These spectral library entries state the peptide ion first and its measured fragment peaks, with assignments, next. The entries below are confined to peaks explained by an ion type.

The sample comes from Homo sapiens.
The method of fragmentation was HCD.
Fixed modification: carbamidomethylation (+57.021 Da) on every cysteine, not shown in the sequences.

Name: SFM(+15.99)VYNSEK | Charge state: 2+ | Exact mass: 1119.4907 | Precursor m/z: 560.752
120.081 1736 (Imm-F)
129.102 556 (y1-H2O)
130.086 405 (y1-NH3)
136.075 355 (Imm-Y)
147.112 673 (y1)
202.082 219 (int NS)
207.112 9999 (a2)
219.116 839 (int M(+15.99)V-CO)
230.113 145 (y4-H2O++)
235.107 1876 (b2)
247.111 359 (int M(+15.99)V)
258.144 337 (y2-H2O)
276.155 406 (y2)
278.113 272 (int YN)
295.110 295 (int FM(+15.99))
318.145 374 (b3-CH4SO)
331.124 213 (int NSE)
345.176 144 (y3-H2O)
363.186 1246 (y3)
364.131 258 (b3-H2O)
365.143 184 (int YNS)
382.142 1184 (b3)
410.174 250 (int M(+15.99)VY)
411.702 1188 (y7-CH4SO++)
443.701 464 (y7++)
460.205 450 (y4-NH3)
477.229 1598 (y4)
481.212 152 (b4)
485.235 278 (y8-CH4SO++)
494.189 217 (int YNSE)
517.237 354 (y8++)
528.753 1037 (p-CH4SO++)
623.266 222 (y5-NH3)
640.292 3493 (y5)
722.335 152 (y6-NH3)
739.360 3610 (y6)
822.398 2276 (y7-CH4SO)
869.375 253 (y7-NH3)
886.396 3464 (y7)
$$$$
Match probability: 0.99